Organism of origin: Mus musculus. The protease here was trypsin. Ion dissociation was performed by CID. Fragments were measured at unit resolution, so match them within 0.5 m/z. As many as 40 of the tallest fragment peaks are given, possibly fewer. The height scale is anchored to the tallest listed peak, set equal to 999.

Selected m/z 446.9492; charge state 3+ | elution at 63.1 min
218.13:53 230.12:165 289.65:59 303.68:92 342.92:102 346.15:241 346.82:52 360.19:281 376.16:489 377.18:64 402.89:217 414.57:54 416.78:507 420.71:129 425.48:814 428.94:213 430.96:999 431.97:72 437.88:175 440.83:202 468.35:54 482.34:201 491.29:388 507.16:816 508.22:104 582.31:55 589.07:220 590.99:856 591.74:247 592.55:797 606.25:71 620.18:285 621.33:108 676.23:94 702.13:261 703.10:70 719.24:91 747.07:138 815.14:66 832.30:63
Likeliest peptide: (+229.16)-RGYLLMK(+229.16)
Confidence in the match: 0.98
Modified residues: a TMT 6/10/11-plex tag on the N-terminus and a TMT 6/10/11-plex tag on K7
Molecular formula: C56[13C]8H109N13[15N]2O13S
Calculated mass: 1337.8259 Da
Precursor mass error: -0.1 ppm
Explained intensity: 34%
Measured neutral mass: 1337.826 Da
Explained peaks: [(303.68, "b3++"), (360.19, "b4++"), (376.16, "y1"), (377.18, "y1 iso1"), (416.78, "b5++"), (440.83, "prec-H2O+++"), (468.35, "y6-H2O++"), (482.34, "b6++"), (507.16, "y2"), (508.22, "y2 iso1"), (606.25, "b3"), (620.18, "y3"), (621.33, "y3 iso1"), (719.24, "b4"), (832.30, "b5")]